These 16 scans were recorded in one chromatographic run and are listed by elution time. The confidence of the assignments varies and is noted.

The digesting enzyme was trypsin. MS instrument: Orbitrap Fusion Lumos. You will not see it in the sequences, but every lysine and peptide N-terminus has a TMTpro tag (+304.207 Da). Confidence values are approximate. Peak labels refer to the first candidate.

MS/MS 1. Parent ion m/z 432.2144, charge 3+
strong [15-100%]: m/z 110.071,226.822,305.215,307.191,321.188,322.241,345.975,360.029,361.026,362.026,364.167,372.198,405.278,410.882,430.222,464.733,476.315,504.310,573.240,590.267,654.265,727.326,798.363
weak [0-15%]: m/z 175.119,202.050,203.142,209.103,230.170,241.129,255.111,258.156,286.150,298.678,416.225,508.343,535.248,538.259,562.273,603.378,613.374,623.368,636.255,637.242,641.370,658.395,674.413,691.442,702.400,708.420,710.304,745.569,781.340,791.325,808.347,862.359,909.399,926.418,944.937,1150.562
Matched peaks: 175.12 (y(1)), 654.27 (y(4)), 791.33 (y(5)), 862.36 (y(6)), 504.31 (b(2)), 641.37 (b(3)), 321.19 (b(3)++), 430.22 (b(4)++), 258.16 (y(2)-CH4SO), 372.20 (y(3)-CH4SO), 590.27 (y(4)-CH4SO), 636.26 (y(4)-H2O), 637.24 (y(4)-NH3), 727.33 (y(5)-CH4SO), 798.36 (y(6)-CH4SO), 405.28 (a(1)), 476.32 (a(2)), 613.37 (a(3)), 410.88 (precursor-CH4SO+++), 110.07 (immonium H), 305.22 (cleaved tag)
Potential peptides:
- QAHW[Dioxidation]NM[Oxidation]R [fairly confident, 90%]
Bonds covered: 5 of 6; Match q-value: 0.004; Observed mass: 1293.621 Da

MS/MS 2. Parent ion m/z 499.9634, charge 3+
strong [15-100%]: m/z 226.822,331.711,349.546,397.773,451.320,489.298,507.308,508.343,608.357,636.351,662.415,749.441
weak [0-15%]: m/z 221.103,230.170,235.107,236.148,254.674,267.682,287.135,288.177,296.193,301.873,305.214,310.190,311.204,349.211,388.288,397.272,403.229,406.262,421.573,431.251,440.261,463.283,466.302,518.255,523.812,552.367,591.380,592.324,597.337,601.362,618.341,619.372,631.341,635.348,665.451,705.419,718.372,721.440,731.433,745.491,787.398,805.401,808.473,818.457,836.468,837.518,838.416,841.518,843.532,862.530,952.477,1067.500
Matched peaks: 451.32 (y(1)), 508.34 (y(2)), 254.67 (y(2)++), 591.38 (y(3)), 296.19 (y(3)++), 662.42 (y(4)), 331.71 (y(4)++), 862.53 (y(6)), 406.26 (b(1)), 507.31 (b(2)), 636.35 (b(3)), 749.44 (b(4)), 836.47 (b(5)), 489.30 (b(2)-H2O), 618.34 (b(3)-H2O), 731.43 (b(4)-H2O), 818.46 (b(5)-H2O), 608.36 (a(3)), 721.44 (a(4)), 808.47 (a(5)), 305.21 (cleaved tag)
Potential peptides:
- TTELSAT[Dehydrated]GK [fairly confident, 90%]
Bonds covered: 8 of 8; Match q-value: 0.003; Protein's organism: Bdellovibrio bacteriovorus; Observed mass: 1496.868 Da

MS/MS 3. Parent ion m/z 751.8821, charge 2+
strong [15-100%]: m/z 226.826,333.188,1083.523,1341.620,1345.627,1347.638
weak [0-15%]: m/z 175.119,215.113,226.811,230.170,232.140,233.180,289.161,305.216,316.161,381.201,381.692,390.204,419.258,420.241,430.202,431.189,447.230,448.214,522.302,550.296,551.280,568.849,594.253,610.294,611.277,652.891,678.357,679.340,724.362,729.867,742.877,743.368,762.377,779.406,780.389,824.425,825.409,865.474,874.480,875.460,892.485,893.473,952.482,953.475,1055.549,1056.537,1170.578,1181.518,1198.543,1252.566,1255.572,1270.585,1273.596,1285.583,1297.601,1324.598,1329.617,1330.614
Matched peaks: 175.12 (y(1)), 232.14 (y(2)), 333.19 (y(3)), 448.21 (y(4)), 611.28 (y(5)), 724.36 (y(6)), 825.41 (y(7)), 953.48 (y(8)), 419.26 (b(1)), 550.30 (b(2)), 678.36 (b(3)), 779.41 (b(4)), 892.49 (b(5)), 1055.55 (b(6)), 1170.58 (b(7)), 215.11 (y(2)-NH3), 316.16 (y(3)-NH3), 430.20 (y(4)-H2O), 431.19 (y(4)-NH3), 594.25 (y(5)-NH3), 762.38 (b(4)-NH3), 874.48 (b(5)-H2O), 875.46 (b(5)-NH3), 522.30 (a(2)), 742.88 (precursor-H2O++), 743.37 (precursor-NH3++), 305.22 (cleaved tag)
Potential peptides:
- NMQTLYN[Deamidated]TGR [confident, 99%]
Bonds covered: 9 of 9; Observed mass: 1501.750 Da

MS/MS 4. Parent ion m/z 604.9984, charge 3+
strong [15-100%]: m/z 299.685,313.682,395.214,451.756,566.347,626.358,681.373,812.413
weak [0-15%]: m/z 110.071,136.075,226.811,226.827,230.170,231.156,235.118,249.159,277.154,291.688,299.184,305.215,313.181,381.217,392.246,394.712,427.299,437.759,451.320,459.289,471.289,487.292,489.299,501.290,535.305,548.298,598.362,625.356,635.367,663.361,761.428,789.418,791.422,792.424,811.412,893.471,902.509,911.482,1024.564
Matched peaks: 451.32 (y(1)), 566.35 (y(2)), 681.37 (y(3)), 812.41 (y(4)), 911.48 (y(5)), 1024.56 (y(6)), 392.25 (b(1)), 489.30 (b(2)), 626.36 (b(3)), 313.68 (b(3)++), 789.42 (b(4)), 395.21 (b(4)++), 902.51 (b(5)), 451.76 (b(5)++), 501.29 (b(6)++), 663.36 (y(3)-H2O), 893.47 (y(5)-H2O), 471.29 (b(2)-H2O), 598.36 (a(3)), 761.43 (a(4)), 235.12 (int PH), 249.16 (int YI-CO), 277.15 (int YI), 110.07 (immonium H), 136.08 (immonium Y), 305.22 (cleaved tag)
Potential peptides:
- SPHYIVMN[Deamidated]DK [confident, 99%]
Bonds covered: 9 of 9; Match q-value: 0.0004; Observed mass: 1811.973 Da

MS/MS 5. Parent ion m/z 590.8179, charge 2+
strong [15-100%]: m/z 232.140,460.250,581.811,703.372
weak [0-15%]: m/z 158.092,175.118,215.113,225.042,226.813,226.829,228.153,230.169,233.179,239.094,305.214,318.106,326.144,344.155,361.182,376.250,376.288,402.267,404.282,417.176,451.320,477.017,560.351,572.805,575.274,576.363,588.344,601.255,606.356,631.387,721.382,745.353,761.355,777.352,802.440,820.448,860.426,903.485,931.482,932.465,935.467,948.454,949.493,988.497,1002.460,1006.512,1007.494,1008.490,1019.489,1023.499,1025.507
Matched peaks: 175.12 (y(1)), 232.14 (y(2)), 361.18 (y(3)), 460.25 (y(4)), 575.27 (y(5)), 777.35 (y(6)), 404.28 (b(1)), 606.36 (b(2)), 721.38 (b(3)), 820.45 (b(4)), 949.49 (b(5)), 1006.51 (b(6)), 158.09 (y(1)-NH3), 215.11 (y(2)-NH3), 344.16 (y(3)-NH3), 588.34 (b(2)-H2O), 703.37 (b(3)-H2O), 802.44 (b(4)-H2O), 931.48 (b(5)-H2O), 988.50 (b(6)-H2O), 376.29 (a(1)), 581.81 (precursor-H2O++), 318.11 (int W[Oxidation]D), 417.18 (int W[Oxidation]DV), 305.21 (cleaved tag)
Potential peptides:
- VW[Oxidation]DVEGR [fairly confident, 90%]
Bonds covered: 6 of 6; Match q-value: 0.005; Observed mass: 1179.621 Da

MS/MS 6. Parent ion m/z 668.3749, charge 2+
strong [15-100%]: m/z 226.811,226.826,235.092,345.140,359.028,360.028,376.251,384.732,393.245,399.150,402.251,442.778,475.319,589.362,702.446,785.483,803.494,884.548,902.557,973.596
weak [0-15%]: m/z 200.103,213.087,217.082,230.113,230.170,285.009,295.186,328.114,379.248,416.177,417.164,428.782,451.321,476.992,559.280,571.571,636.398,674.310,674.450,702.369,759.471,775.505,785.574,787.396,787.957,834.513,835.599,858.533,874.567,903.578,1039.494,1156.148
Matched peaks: 235.09 (y(2)), 376.25 (b(1)), 475.32 (b(2)), 589.36 (b(3)), 702.45 (b(4)), 803.49 (b(5)), 902.56 (b(6)), 973.60 (b(7)), 217.08 (y(2)-H2O), 345.14 (y(3)-H2O), 416.18 (y(4)-H2O), 417.16 (y(4)-NH3), 785.48 (b(5)-H2O), 884.55 (b(6)-H2O), 674.45 (a(4)), 874.57 (a(6)), 200.10 (int AQ), 230.11 (int QT)
Potential peptides:
- AVNLTVAQTD [confident, 99%]
Bonds covered: 8 of 9; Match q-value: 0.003; Protein's organism: Bdellovibrio bacteriovorus; Observed mass: 1334.735 Da; Termini: one end was not made by the enzyme

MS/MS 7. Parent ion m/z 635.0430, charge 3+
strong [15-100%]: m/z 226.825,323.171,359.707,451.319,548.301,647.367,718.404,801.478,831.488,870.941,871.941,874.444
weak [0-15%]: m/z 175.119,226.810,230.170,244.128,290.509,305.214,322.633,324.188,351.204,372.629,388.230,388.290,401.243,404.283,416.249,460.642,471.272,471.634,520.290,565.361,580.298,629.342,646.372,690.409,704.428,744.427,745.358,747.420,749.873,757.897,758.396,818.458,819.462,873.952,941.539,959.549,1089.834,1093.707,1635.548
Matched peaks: 451.32 (y(1)), 704.43 (y(4)), 801.48 (y(5)), 401.24 (y(5)++), 959.55 (y(7)), 548.30 (b(3)), 647.37 (b(4)), 718.40 (b(5)), 831.49 (b(6)), 941.54 (y(7)-H2O), 471.27 (y(7)-H2O++), 690.41 (a(5)), 305.21 (cleaved tag)
Potential peptides:
- GADVALIGTPD[Dehydrated]GVK [fairly confident, 85%]
Bonds covered: 8 of 13; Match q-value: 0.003; Observed mass: 1902.107 Da

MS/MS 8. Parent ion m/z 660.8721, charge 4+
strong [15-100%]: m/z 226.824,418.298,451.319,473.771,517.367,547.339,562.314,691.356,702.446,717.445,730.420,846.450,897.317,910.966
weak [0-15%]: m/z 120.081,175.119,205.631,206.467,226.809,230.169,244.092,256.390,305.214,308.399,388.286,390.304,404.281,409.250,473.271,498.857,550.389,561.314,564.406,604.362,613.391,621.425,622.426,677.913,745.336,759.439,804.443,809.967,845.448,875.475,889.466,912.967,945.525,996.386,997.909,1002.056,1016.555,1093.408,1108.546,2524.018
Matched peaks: 451.32 (y(1)), 564.41 (y(2)), 498.86 (y(3)++), 613.39 (y(5)++), 677.91 (y(6)++), 759.44 (y(7)++), 809.97 (y(8)++), 562.31 (b(3)), 691.36 (b(4)), 804.44 (b(5)), 875.48 (b(6)), 473.27 (b(2)-H2O), 120.08 (immonium F), 305.21 (cleaved tag)
Potential peptides:
- EGAELAFTYQ[Deamidated]NDKLK [fairly confident, 95%]
- EGAELAFTYQN[Deamidated]DKLK [doubtful, 5%]
Bonds covered: 11 of 14; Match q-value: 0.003; Observed mass: 2639.459 Da

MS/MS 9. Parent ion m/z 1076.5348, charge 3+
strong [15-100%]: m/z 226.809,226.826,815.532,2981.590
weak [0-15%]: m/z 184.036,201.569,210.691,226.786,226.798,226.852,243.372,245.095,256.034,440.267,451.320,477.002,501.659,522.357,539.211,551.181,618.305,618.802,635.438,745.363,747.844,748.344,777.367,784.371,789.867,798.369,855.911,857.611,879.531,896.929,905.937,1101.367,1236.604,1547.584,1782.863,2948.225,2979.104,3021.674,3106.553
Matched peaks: 451.32 (y(1)), 522.36 (y(2)), 635.44 (y(3)), 879.53 (y(5)), 440.27 (y(5)++), 618.31 (b(7)++), 747.84 (b(10)++), 798.37 (b(11)++), 815.53 (y(5)-CH4SO), 896.93 (b(13)-NH3++), 539.21 (int PYYD), 618.80 (b(7)++ iso1), 748.34 (b(10)++ iso1)
Potential peptides:
- RYEYGFDSGDTITPYYDPM[Oxidation]IAK at M+1 [fairly confident, 85%]
Bonds covered: 7 of 21; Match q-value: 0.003; Protein's organism: Bdellovibrio bacteriovorus; Observed mass: 3226.583 Da (M+1 peak)

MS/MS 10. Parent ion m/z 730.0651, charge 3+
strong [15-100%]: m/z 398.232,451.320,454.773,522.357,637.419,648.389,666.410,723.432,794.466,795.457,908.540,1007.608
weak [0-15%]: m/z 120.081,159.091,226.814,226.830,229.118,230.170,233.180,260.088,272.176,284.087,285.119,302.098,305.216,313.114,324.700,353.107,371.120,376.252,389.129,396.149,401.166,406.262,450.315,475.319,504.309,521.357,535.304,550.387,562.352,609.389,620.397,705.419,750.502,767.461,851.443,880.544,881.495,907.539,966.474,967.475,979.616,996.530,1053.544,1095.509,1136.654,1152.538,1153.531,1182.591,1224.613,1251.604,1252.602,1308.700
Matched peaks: 451.32 (y(1)), 550.39 (y(2)), 637.42 (y(3)), 750.50 (y(4)), 376.25 (b(1)), 475.32 (b(2)), 562.35 (b(3)), 851.44 (b(6)), 966.47 (b(7)), 1095.51 (b(8)), 1152.54 (b(9)), 1251.60 (b(10)), 620.40 (y(3)-NH3), 159.09 (immonium W), 305.22 (cleaved tag), 967.48 (b(7) iso1), 1153.53 (b(9) iso1), 1252.60 (b(10) iso1)
Potential peptides:
- AVSSSDDEGVWLSVK at M+1 [confident, 99%]
Bonds covered: 12 of 14; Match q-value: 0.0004; Protein's organism: Bdellovibrio bacteriovorus; Observed mass: 2187.173 Da (M+1 peak)

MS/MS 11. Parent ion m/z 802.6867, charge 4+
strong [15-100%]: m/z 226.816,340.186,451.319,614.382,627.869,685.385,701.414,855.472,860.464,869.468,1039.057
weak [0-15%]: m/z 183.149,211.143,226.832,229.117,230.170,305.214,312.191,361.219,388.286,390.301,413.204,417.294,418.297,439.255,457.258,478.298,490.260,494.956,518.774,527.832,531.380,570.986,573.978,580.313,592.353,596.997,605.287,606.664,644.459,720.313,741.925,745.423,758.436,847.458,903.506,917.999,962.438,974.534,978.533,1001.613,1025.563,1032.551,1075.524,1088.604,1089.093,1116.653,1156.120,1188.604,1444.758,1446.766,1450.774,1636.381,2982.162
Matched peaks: 451.32 (y(1)), 614.38 (y(2)), 701.41 (y(3)), 903.51 (y(5)), 1032.55 (y(6)), 478.30 (b(3)++), 527.83 (b(4)++), 592.35 (b(5)++), 627.87 (b(6)++), 685.39 (b(7)++), 741.93 (b(8)++), 869.47 (b(11)++), 918.00 (b(12)++), 974.53 (b(13)++), 1039.06 (b(14)++), 860.46 (b(11)-H2O++), 183.15 (int PI-CO), 211.14 (int PI), 229.12 (int VE), 312.19 (int TPI), 340.19 (int PIE), 439.26 (int PIEV), 305.21 (cleaved tag)
Potential peptides:
- MSKVEADLN[Ammonia-loss]GTPIEVETTSYK [leaning, 70%]
Observed mass: 3206.718 Da

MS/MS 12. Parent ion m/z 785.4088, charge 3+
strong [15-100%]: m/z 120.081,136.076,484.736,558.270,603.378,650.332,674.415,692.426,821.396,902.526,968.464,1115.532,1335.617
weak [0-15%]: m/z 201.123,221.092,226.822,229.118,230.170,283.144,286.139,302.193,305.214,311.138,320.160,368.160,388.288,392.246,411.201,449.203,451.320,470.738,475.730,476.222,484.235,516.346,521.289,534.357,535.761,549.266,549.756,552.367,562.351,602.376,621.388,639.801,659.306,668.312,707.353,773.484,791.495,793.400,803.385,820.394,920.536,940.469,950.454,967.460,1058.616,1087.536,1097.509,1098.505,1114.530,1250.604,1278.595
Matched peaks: 451.32 (y(1)), 534.36 (y(2)), 621.39 (y(3)), 692.43 (y(4)), 791.50 (y(5)), 920.54 (y(6)), 392.25 (b(1)), 521.29 (b(2)), 650.33 (b(3)), 707.35 (b(4)), 821.40 (b(5)), 968.46 (b(6)), 1115.53 (b(7)), 1278.60 (b(8)), 1335.62 (b(9)), 516.35 (y(2)-H2O), 603.38 (y(3)-H2O), 302.19 (y(3)-H2O++), 674.42 (y(4)-H2O), 773.48 (y(5)-H2O), 902.53 (y(6)-H2O), 1058.62 (y(8)-H2O), 803.39 (b(5)-H2O), 950.45 (b(6)-H2O), 1098.51 (b(7)-NH3), 793.40 (a(5)), 940.47 (a(6)), 1087.54 (a(7)), 1250.60 (a(8)), 201.12 (int VE-CO), 221.09 (int YG), 229.12 (int VE), 283.14 (int FY-CO), 286.14 (int GVE), 311.14 (int FY), 320.16 (int YGV), 368.16 (int FYG), 449.20 (int YGVE), 120.08 (immonium F), 136.08 (immonium Y), 305.21 (cleaved tag)
Potential peptides:
- SEEGNFFYGVEVAST[Dehydrated]K [fairly confident, 90%]
Bonds covered: 15 of 15; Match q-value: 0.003; Protein's organism: Bdellovibrio bacteriovorus; Observed mass: 2353.205 Da

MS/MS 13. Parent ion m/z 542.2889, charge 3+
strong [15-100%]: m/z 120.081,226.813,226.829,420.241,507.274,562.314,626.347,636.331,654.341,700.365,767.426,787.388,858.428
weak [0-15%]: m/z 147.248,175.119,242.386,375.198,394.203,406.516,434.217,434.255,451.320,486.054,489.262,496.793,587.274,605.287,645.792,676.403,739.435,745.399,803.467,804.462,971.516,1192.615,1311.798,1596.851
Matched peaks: 175.12 (y(1)), 375.20 (y(3)), 587.27 (y(5)), 700.37 (y(6)), 787.39 (y(7)), 394.20 (y(7)++), 858.43 (y(8)), 971.52 (y(9)), 420.24 (b(1)), 507.27 (b(2)), 654.34 (b(3)), 767.43 (b(4)), 489.26 (b(2)-H2O), 636.33 (b(3)-H2O), 626.35 (a(3)), 739.44 (a(4)), 120.08 (immonium F)
Potential peptides:
- DSFLASLT[Dehydrated]EAER [tentative, 50%]
- DSFLASLTE[Dehydrated]AER [doubtful, 25%]
- DSFLAS[Dehydrated]LTEAER [doubtful, 10%]
Observed mass: 1623.845 Da

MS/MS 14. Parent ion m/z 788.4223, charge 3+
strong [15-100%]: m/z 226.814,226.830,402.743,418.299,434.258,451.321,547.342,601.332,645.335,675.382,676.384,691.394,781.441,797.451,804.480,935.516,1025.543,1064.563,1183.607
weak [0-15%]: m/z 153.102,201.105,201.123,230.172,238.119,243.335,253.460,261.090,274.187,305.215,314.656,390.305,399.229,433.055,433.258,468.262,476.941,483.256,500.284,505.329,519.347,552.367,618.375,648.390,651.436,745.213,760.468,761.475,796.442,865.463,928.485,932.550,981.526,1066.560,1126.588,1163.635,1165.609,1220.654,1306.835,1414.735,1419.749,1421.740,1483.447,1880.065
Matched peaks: 274.19 (y(2)), 500.28 (y(4)), 601.33 (y(5)), 797.45 (y(7)), 399.23 (y(7)++), 418.30 (b(1)), 505.33 (b(2)), 691.39 (b(4)), 804.48 (b(5)), 935.52 (b(6)), 1064.56 (b(7)), 1163.64 (b(8)), 1220.65 (b(9)), 483.26 (y(4)-NH3), 390.31 (a(1)), 305.22 (cleaved tag)
Potential peptides:
- ISADIMEVGTPM[Oxidation]PVTPEVR at M+1 [tentative, 55%]
- ISADIM[Oxidation]EVGTPMPVTPEVR at M+1 [doubtful, 20%]
- ISADIMEVGTP[Oxidation]MPVTPEVR at M+1 [doubtful, 15%]
Protein's organism: Bdellovibrio bacteriovorus; Observed mass: 2362.245 Da (M+1 peak)

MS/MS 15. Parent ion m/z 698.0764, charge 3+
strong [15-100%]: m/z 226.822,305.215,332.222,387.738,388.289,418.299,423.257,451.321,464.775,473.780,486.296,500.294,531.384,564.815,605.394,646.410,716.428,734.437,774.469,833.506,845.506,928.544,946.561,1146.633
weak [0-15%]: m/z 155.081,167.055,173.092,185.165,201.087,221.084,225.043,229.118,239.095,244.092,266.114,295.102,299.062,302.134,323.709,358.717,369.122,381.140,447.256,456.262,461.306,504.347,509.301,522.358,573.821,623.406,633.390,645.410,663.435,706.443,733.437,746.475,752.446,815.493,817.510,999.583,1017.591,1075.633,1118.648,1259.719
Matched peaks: none
Potential peptides: unassigned
Observed mass: 2091.207 Da

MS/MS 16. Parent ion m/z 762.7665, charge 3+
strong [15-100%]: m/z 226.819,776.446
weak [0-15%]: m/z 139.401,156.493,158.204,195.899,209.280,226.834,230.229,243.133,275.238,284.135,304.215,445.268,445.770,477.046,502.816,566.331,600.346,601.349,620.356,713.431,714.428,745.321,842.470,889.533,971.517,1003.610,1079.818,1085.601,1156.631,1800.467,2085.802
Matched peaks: 600.35 (y(6)), 713.43 (y(7)), 842.47 (y(8)), 971.52 (y(9)), 620.36 (b(3)), 776.45 (b(5)), 889.53 (b(6))
Potential peptides:
- TVN[Deamidated]GVILEALEEIPVAGTR [fairly confident, 85%]
Bonds covered: 7 of 18; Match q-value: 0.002; Observed mass: 2285.278 Da